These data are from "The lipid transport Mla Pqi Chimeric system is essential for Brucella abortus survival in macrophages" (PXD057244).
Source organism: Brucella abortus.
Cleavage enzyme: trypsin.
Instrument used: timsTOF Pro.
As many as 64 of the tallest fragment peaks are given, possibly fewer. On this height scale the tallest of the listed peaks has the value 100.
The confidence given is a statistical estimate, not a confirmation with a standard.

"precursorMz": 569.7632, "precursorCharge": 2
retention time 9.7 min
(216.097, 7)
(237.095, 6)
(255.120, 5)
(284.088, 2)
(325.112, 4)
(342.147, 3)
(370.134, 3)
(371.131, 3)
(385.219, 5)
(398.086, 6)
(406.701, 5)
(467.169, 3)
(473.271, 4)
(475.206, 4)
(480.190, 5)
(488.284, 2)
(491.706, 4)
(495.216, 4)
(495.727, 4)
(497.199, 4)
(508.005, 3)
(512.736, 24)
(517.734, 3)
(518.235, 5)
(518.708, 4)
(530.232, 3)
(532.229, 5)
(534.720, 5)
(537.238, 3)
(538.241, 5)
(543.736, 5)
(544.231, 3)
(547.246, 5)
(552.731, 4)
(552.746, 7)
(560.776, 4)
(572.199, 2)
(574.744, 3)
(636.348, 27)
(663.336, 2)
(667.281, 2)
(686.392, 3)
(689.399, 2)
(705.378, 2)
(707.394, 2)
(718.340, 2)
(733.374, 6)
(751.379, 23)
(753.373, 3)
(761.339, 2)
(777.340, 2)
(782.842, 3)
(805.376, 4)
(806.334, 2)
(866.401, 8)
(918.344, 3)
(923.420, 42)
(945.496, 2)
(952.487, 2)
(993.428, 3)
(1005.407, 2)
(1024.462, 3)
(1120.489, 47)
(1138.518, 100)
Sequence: NTGDDFREGK
Certainty: 99%
Precursor mass error: +6.0 ppm
Explained intensity: 31%
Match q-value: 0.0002
Protein match: Octaprenyl diphosphate synthase (BruAb1_0424, Q57EW4)
Residues: 240-249
Taxon: Brucella abortus
Neutral mass: 1137.512 Da
Peaks accounted for: 216.097 b2; 370.134 b4-H2O; 512.736 y9++; 636.348 y5; 733.374 y6-H2O; 751.379 y6; 806.334 b7; 866.401 y7; 918.344 b8-NH3; 923.420 y8; 1024.462 y9